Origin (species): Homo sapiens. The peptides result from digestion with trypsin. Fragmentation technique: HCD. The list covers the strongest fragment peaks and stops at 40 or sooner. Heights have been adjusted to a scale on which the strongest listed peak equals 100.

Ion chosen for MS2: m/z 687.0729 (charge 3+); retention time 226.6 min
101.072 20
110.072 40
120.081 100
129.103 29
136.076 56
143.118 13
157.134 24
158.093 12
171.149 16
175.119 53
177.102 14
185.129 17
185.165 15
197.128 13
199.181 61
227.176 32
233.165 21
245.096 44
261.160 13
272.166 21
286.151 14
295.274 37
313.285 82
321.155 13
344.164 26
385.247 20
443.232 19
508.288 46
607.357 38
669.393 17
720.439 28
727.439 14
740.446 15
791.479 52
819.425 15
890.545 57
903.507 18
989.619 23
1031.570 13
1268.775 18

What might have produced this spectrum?
1) ILSAITQPM[+15.9949]VVVAIVGLYR	99%

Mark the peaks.
199.181: a(2)
890.545: y(8)
136.076: imm Y
175.119: y(1)
791.479: y(7)
508.288: y(4)
245.096: int. PM[+15.9949]
607.357: y(5)
227.176: b(2)
720.439: y(6)
344.164: int. PM[+15.9949]V
157.134: int. AI-CO
989.619: y(9)
385.247: b(4)
101.072: imm Q
443.232: int. PM[+15.9949]VV
1268.775: y(12)-CH4SO
185.129: int. AI
727.439: b(7)
321.155: y(2)-NH3
158.093: y(1)-NH3